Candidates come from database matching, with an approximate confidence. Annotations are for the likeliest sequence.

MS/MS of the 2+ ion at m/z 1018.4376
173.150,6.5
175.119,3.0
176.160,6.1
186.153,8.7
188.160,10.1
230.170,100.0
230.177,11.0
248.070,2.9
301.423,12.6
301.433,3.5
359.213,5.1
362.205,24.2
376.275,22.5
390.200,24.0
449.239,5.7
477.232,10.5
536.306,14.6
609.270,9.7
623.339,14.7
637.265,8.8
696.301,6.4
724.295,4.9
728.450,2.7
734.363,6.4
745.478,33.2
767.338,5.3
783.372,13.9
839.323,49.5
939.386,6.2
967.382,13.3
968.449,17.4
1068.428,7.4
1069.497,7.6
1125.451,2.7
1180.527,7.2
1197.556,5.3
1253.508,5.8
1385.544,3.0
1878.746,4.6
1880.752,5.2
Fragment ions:
tag ion	230.170
int SC[+57.0215]	248.070
a_1	362.205
y_1	376.275
b_1	390.200
a_2	449.239
b_2	477.232
y_2	536.306
a_3	609.270
y_3	623.339
b_3	637.265
a_4	696.301
b_4	724.295
y_4	783.372
b_5	839.323
a_6	939.386
b_6	967.382
y_6	968.449
b_7	1068.428
y_7	1069.497
b_8	1125.451
y_8-NH3	1180.527
y_8	1197.556
b_9	1253.508
Ranking:
1) [+229.1629]-C[+57.0215]SC[+57.0215]SDQTGQC[+57.0215]SC[+57.0215]K[+229.1629] [0.99]
Formula: C71[13C]8H132N22[15N]2O30S4; Calculated mass: 2034.8633 Da; Precursor mass error: -1.3 ppm; Bond coverage: 12 of 12; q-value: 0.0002; Observed mass: 2034.861 Da; Stretches of unproven order: none

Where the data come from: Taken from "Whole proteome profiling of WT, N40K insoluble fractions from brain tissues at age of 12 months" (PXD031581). The material is from Mus musculus. Sample conditions: run type: fraction series; material: hippocampus; time: 12 months of age; extract: RIPA-insoluble fraction (8 M urea, 2% SDS); tmt mix: wild type and N40K transgenic; fraction: 30. The proteins had been digested by trypsin. Recorded with HCD fragmentation (instrument: Q Exactive HF).